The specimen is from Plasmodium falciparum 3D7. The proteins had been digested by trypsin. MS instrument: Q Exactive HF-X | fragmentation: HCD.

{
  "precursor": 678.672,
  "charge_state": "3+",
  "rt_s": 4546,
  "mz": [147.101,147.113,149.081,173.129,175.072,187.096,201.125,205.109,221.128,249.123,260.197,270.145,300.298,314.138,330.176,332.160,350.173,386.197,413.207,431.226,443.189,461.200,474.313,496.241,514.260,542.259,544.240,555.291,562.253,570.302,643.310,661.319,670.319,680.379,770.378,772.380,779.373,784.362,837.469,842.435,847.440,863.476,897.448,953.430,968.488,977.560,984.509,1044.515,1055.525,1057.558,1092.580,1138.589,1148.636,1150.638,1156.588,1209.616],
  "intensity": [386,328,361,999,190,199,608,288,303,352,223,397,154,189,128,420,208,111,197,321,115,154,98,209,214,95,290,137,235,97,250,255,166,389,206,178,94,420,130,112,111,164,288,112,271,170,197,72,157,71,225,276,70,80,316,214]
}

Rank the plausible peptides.
SSIFDM(+15.99)KAGLALNDNFFK
Probability: 99%

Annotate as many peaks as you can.
y6 (784.36), b3-H2O (270.15), y1 (147.11), y3^2+ (221.13), y7 (897.45), y10 (1138.59), y8 (968.49), y11 (1209.62), b2 (175.07), y5 (670.32), y4 (555.29), b9 (953.43)

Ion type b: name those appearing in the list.
b2 and b9.

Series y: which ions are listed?
y1, y3, y4, y5, y6, y7, y8, y10 and y11.